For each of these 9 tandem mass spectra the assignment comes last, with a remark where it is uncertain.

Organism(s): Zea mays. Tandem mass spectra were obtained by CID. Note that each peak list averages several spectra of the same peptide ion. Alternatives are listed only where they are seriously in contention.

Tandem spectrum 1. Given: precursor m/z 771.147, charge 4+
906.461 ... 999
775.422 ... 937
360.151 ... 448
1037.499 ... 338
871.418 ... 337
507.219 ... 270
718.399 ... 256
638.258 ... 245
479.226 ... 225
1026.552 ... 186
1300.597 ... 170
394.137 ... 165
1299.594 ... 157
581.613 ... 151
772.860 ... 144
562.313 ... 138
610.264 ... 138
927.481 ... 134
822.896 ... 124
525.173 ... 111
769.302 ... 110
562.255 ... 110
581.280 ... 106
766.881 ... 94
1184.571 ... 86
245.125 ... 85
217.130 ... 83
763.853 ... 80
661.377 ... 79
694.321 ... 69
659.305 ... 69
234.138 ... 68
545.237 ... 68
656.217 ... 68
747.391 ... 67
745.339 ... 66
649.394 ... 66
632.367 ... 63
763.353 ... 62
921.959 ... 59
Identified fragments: y6 = 632.367, y7 = 747.391, y13^2 = 694.321, y16^2 = 822.896, y17^2 = 871.418, y17^3 = 581.280, b6 = 649.394, b8 = 927.481, b9 = 1026.552, y11-17 = 1184.571, y12-17 = 1299.594, parent-17^4 = 766.881, y17^3 13C = 581.613, y12-17 13C = 1300.597
Assignment: VSVLHLYDVVNTPGVTADVSHMDTSAVVR, good, 90%
PTMs: none | Calculated mass: 3080.5601 Da

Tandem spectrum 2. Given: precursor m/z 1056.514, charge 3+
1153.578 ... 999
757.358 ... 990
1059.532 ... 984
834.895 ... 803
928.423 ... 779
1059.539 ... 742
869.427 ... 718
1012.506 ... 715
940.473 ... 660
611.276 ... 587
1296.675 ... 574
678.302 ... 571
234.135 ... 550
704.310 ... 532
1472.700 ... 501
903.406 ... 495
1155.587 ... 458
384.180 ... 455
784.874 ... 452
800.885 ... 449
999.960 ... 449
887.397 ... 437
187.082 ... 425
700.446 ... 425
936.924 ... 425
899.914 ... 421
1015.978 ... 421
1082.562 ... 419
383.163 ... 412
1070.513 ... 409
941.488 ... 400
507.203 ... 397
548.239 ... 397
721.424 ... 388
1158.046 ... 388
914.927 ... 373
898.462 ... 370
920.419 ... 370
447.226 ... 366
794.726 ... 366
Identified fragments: y7 = 869.427, y8 = 940.473, y10 = 1082.562, y11 = 1153.578, b13 = 1472.700, b14^2 = 800.885, b18^2 = 936.924, b12-18^2 = 678.302, b18-17^2 = 928.423, b22-17^2 = 1070.513, y8 13C = 941.488
Assignment: VNYSNEIHDLSTVQGGSAAAAAAALFYPDSK, tentative, 60%

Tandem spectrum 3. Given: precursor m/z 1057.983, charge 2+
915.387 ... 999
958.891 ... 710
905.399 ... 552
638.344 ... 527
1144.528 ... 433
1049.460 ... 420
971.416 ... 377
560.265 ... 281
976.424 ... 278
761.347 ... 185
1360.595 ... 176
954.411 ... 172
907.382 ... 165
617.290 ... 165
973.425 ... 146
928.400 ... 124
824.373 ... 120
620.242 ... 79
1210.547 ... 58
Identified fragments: y6 = 560.265, y7 = 617.290, y9 = 761.347, y11 = 905.399, y12 = 976.424, y14 = 1144.528, y16 = 1360.595, y20^2 = 915.387, y21^2 = 958.891, b9 = 971.416, b12 = 1210.547, b8-18 = 824.373, b9-17 = 954.411, parent-17^2 = 1049.460
Assignment: VVSPDEQSEPAAGSGSGSGSGPR, good, 90%
PTMs: none | Calculated mass: 2113.9512 Da

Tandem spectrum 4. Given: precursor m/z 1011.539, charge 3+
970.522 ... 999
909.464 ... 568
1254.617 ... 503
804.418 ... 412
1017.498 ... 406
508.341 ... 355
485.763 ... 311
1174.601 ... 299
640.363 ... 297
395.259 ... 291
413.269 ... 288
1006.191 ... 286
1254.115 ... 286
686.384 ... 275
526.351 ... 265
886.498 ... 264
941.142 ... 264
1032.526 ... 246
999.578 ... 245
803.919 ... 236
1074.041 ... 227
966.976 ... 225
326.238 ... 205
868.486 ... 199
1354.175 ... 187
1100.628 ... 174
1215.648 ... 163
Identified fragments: y8 = 970.522, y8^2 = 485.763, y11^2 = 640.363, y14^2 = 803.919, y16^2 = 909.464, y17^2 = 966.976, y18^2 = 1017.498, y19^2 = 1074.041, y22^2 = 1254.115, y24^2 = 1354.175, b3 = 326.238, b4 = 413.269, b5 = 526.351, b6 = 686.384, b8 = 886.498, b9 = 999.578, b10 = 1100.628, b11 = 1215.648, b4-18 = 395.259, b5-18 = 508.341, b8-18 = 868.486, y14^2 13C = 804.418, y22^2 13C = 1254.617
Assignment: VLLSIC[Carbamidomethyl]SLLTDPNPDDPLVPEIAHLYK, good, 90%
PTMs: carbamidomethylation on C6 | Calculated mass: 3031.5940 Da

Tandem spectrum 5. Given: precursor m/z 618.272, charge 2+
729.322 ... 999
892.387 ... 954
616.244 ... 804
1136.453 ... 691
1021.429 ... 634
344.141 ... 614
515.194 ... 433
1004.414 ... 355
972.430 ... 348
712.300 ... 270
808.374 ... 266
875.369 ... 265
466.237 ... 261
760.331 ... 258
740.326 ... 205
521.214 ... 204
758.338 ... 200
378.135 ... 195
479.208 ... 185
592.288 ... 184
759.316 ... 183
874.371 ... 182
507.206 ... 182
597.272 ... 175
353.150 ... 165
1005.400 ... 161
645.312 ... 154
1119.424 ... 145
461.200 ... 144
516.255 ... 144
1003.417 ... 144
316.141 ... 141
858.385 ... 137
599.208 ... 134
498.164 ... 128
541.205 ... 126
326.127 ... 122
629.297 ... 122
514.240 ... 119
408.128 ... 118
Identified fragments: y3 = 378.135, y4 = 515.194, y5 = 616.244, y6 = 729.322, y7 = 892.387, y8 = 1021.429, y9 = 1136.453, b3 = 344.141, b4 = 507.206, b7 = 858.385, b8 = 972.430, y4-17 = 498.164, y6-17 = 712.300, y7-18 = 874.371, y7-17 = 875.369, y8-18 = 1003.417, y9-17 = 1119.424, b3-18 = 326.127, a4 = 479.208, internal THN = 353.150, internal ITHN = 466.237, internal DEYI = 521.214
Assignment: VDEYITHNMN, firm, 99%
PTMs: none | Calculated mass: 1234.5288 Da

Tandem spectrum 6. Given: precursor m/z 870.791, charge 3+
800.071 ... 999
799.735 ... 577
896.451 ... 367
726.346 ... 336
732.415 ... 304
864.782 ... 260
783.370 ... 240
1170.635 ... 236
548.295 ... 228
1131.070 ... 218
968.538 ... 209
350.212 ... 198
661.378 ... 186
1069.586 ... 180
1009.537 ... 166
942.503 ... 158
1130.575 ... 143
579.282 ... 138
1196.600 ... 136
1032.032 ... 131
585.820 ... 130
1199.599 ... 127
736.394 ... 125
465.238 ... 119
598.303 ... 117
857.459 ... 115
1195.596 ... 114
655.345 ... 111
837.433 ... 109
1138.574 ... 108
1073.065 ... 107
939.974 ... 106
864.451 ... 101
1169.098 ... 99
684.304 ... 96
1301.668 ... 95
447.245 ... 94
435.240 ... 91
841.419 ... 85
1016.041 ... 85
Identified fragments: y4 = 447.245, y5 = 548.295, y6 = 661.378, y7 = 732.415, y8^2 = 435.240, y9 = 968.538, y10 = 1069.586, y11 = 1170.635, y11^2 = 585.820, y12 = 1301.668, y14^2 = 736.394, y16^2 = 857.459, y18^2 = 942.503, y19^2 = 1016.041, y21^2 = 1131.070, y22^2 = 1199.599, y22^3 = 800.071, b3 = 350.212, b4 = 465.238, b11 = 1196.600, b12^2 = 655.345, b17^2 = 939.974, b19^2 = 1032.032, parent-18^3 = 864.782
Assignment: VIHDN[Deamidated]FGIIEGLMTTVHAITATQK, firm, 99%
PTMs: deamidation on N5 | Calculated mass: 2609.3523 Da

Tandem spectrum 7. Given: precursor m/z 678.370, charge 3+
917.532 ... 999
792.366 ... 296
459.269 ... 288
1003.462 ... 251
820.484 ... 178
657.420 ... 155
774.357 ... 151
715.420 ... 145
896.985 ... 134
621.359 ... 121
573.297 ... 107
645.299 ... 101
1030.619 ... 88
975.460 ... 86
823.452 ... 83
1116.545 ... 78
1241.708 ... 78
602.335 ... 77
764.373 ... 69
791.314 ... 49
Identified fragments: y6 = 657.420, y7 = 820.484, y8 = 917.532, y8^2 = 459.269, y9 = 1030.619, y11 = 1241.708, y11^2 = 621.359, b6 = 645.299, b7 = 792.366, b9 = 1003.462, b10 = 1116.545, b7-18 = 774.357, a7 = 764.373, a9 = 975.460, internal PYLQA = 573.297
Assignment: VLSETDFPNLPYLQAVVK, good, 90%
PTMs: none | Calculated mass: 2032.0881 Da

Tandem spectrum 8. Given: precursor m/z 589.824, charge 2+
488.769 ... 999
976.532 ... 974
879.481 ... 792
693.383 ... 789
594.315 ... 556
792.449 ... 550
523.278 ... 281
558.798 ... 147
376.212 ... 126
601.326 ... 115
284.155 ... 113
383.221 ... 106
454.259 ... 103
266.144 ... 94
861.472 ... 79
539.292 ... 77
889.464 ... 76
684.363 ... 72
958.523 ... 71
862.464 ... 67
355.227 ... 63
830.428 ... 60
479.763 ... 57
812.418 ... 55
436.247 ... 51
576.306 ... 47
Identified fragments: y3 = 376.212, y4 = 523.278, y5 = 594.315, y6 = 693.383, y7 = 792.449, y8 = 879.481, y9 = 976.532, y9^2 = 488.769, y10^2 = 539.292, y5-18 = 576.306, y8-18 = 861.472, y9-18 = 958.523, y9-18^2 = 479.763, internal PSV-18 = 266.144, internal PSV = 284.155, internal PSVV = 383.221, internal PSVVA = 454.259, internal PSVVAF = 601.326, y8-18 13C = 862.464
Assignment: TTPSVVAFTQK, firm, 99%
PTMs: none | Calculated mass: 1177.6343 Da

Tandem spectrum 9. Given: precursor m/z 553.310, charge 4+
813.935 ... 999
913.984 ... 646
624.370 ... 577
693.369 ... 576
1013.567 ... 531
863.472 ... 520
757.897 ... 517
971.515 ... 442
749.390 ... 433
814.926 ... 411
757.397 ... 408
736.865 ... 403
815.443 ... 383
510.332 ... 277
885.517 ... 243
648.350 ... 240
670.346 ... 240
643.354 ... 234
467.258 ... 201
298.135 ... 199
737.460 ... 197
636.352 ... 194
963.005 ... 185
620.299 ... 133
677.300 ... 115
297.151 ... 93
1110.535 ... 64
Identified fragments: y4 = 510.332, y5 = 624.370, y6 = 737.460, y8 = 1013.567, y11^2 = 693.369, y12^2 = 757.397, y13^2 = 813.935, y14^2 = 863.472, y15^2 = 913.984, b5-18 = 467.258, y12^2 13C = 757.897
Assignment: VAVNTVIQDEKEFLNHIIK, firm, 99%
PTMs: none | Calculated mass: 2209.2107 Da